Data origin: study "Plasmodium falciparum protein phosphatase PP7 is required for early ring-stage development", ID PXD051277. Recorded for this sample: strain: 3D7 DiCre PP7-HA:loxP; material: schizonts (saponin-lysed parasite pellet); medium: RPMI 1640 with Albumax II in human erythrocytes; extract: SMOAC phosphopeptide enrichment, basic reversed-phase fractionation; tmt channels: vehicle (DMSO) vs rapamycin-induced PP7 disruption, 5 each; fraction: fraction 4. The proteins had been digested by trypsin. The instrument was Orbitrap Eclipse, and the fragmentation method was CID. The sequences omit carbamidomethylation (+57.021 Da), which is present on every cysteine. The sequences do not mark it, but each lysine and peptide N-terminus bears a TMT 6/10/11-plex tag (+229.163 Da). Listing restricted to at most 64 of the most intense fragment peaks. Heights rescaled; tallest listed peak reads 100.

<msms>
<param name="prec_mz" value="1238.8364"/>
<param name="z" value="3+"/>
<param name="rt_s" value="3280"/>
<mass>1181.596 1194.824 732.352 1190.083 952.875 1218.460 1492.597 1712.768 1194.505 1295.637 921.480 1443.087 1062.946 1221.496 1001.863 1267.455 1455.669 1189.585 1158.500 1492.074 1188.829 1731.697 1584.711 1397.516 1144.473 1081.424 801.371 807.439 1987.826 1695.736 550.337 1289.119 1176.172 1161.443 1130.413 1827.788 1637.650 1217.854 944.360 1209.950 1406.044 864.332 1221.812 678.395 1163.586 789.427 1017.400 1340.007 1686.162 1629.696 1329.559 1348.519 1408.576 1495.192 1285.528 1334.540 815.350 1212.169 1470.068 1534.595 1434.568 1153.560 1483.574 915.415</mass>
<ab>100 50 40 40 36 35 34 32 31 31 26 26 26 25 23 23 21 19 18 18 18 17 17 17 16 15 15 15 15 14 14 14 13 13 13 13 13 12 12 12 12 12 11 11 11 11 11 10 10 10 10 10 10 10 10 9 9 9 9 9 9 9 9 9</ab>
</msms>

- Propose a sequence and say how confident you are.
  NLCDS[+79.9663]NNEGNYHCDQECNPYNEQSSK (confidence 0.99)

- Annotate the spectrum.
  550.34 (y3), 678.40 (y4), 807.44 (y5), 921.48 (y6), 1181.60 (y8), 1295.64 (y9), 1455.67 (y10), 1584.71 (y11), 1712.77 (y12), 1827.79 (y13), 1987.83 (y14), 1062.95 (y15++), 1144.47 (y16++), 1408.58 (y21++), 1492.07 (y22++), 732.35 (b4), 864.33 (b12++), 1001.86 (b14++), 1130.41 (b16++), 1267.46 (b18++), 1397.52 (b20++), 789.43 (y5-H2O), 1163.59 (y8-H2O), 1695.74 (y12-NH3), 1221.50 (y18-NH3++), 1285.53 (y19-H2O++), 1443.09 (y22-H3PO4++), 801.37 (b5-H3PO4), 915.42 (b6-H3PO4), 1158.50 (b8-H3PO4), 1329.56 (b10-H3PO4), 1629.70 (b12-H3PO4), 815.35 (b12-H3PO4++), 952.88 (b14-H3PO4++), 1081.42 (b16-H3PO4++), 1161.44 (b17-H3PO4++), 1218.46 (b18-H3PO4++), 1348.52 (b20-H3PO4++), 1470.07 (b22-H3PO4++)

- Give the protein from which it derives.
  Kelch domain-containing protein (PF3D7_1210600, Q8I5U3), residues 243 to 268.

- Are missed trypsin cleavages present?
  None were missed.